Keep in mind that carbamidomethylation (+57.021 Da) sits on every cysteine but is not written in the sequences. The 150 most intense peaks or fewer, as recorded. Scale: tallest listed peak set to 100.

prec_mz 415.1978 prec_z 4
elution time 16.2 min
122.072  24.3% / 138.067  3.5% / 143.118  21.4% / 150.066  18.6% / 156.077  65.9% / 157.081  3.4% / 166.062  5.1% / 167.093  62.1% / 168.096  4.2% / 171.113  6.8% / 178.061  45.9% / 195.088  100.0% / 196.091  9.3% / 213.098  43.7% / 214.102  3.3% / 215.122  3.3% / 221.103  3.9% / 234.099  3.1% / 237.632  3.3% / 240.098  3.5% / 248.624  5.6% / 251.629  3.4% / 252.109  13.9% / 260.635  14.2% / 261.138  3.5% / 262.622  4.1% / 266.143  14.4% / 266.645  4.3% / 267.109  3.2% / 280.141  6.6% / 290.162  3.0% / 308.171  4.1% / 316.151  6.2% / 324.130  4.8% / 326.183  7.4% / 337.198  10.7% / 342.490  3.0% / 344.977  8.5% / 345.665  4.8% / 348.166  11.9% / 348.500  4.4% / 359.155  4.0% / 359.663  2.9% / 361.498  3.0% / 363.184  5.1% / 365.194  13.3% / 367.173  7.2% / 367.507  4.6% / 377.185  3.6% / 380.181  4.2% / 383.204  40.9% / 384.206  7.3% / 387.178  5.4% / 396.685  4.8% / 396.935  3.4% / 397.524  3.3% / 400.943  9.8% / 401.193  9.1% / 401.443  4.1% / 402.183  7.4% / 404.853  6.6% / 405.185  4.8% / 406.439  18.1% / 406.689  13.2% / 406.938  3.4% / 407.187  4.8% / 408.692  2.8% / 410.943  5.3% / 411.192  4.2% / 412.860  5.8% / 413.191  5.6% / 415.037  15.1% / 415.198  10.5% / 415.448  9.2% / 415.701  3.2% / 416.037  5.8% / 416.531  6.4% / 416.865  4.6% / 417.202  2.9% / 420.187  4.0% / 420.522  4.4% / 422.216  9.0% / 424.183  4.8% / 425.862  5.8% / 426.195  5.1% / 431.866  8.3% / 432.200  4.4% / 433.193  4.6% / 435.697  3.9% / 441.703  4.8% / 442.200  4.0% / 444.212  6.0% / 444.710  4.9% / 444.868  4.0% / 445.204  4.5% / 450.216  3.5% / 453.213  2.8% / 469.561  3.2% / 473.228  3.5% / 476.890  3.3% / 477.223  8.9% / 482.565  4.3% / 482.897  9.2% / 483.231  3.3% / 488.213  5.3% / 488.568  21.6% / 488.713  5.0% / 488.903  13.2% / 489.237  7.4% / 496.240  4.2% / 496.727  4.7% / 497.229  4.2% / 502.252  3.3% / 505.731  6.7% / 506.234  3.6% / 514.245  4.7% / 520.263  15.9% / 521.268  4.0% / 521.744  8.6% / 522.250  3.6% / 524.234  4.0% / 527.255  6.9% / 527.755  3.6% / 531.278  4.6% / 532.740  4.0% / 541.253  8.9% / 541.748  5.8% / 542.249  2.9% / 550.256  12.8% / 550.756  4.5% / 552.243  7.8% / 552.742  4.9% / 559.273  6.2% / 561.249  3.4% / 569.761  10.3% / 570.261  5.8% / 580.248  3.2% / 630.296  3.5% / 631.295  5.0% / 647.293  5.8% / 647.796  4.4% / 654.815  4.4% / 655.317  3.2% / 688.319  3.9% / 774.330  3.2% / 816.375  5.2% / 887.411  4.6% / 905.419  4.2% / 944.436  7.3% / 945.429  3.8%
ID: GHGLGHGHEQQHGLGH [0.99]
PTMs: none; Molecular formula: C69H100N28O21; Matched intensity: 64%; Cleavages seen: 15 of 15; Source protein: Kininogen-1 (KNG1, P01042); Position in protein: 458-473; Organism: Homo sapiens; Order taken from the database: none
Ion assignments: 156.077 -> y1, 213.098 -> y2, 326.183 -> y3, 383.204 -> y4, 520.263 -> y5, 260.635 -> y5^2+, 905.419 -> y8, 453.213 -> y8^2+, 521.744 -> y9^2+, 348.166 -> y9^3+, 550.256 -> y10^2+, 367.173 -> y10^3+, 412.860 -> y11^3+, 647.293 -> y12^2+, 431.866 -> y12^3+, 469.561 -> y13^3+, 488.568 -> y14^3+, 400.943 -> y15^4+, 195.088 -> b2, 252.109 -> b3, 365.194 -> b4, 422.216 -> b5, 559.273 -> b6, 280.141 -> b6^2+, 377.185 -> b8^2+, 441.703 -> b9^2+, 505.731 -> b10^2+, 569.761 -> b11^2+, 380.181 -> b11^3+, 425.862 -> b12^3+, 444.868 -> b13^3+, 482.565 -> b14^3+, 138.067 -> y1-H2O, 308.171 -> y3-H2O, 631.295 -> y6-NH3, 316.151 -> y6-NH3^2+, 887.411 -> y8-H2O, 444.212 -> y8-H2O^2+, 541.748 -> y10-NH3^2+, 234.099 -> b3-H2O, 496.727 -> b10-H2O^2+, 561.249 -> b11-NH3^2+, 167.093 -> a2, 337.198 -> a4, 531.278 -> a6, 410.943 -> p-NH3^4+, 415.198 -> p^4+, 143.118 -> internal-GL-CO, 171.113 -> internal-GL, 267.109 -> internal-HE, 324.130 -> internal-GHE, 157.081 -> y1 13C, 168.096 -> a2 13C, 196.091 -> b2 13C, 214.102 -> y2 13C, 261.138 -> y5^2+ 13C, 348.500 -> y9^3+ 13C, 367.507 -> y10^3+ 13C, 384.206 -> y4 13C, 401.193 -> y15^4+ 13C, 401.443 -> y15^4+ 13C2, 411.192 -> p-NH3^4+ 13C, 413.191 -> y11^3+ 13C, 415.448 -> p^4+ 13C, 415.701 -> p^4+ 13C2, 426.195 -> b12^3+ 13C, 432.200 -> y12^3+ 13C, 444.710 -> y8-H2O^2+ 13C, 445.204 -> b13^3+ 13C, 488.903 -> y14^3+ 13C, 489.237 -> y14^3+ 13C2, 497.229 -> b10-H2O^2+ 13C, 506.234 -> b10^2+ 13C, 521.268 -> y5 13C, 522.250 -> y9^2+ 13C, 542.249 -> y10-NH3^2+ 13C, 550.756 -> y10^2+ 13C, 570.261 -> b11^2+ 13C, 647.796 -> y12^2+ 13C

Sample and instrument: Organism of origin: Homo sapiens. Sample conditions: material: serum antibodies; clinical group: pemphigus; extract: desmoglein affinity-purified (bound) fraction; method: LC-MS/MS, Q Exactive Plus. The data were collected using HCD fragmentation.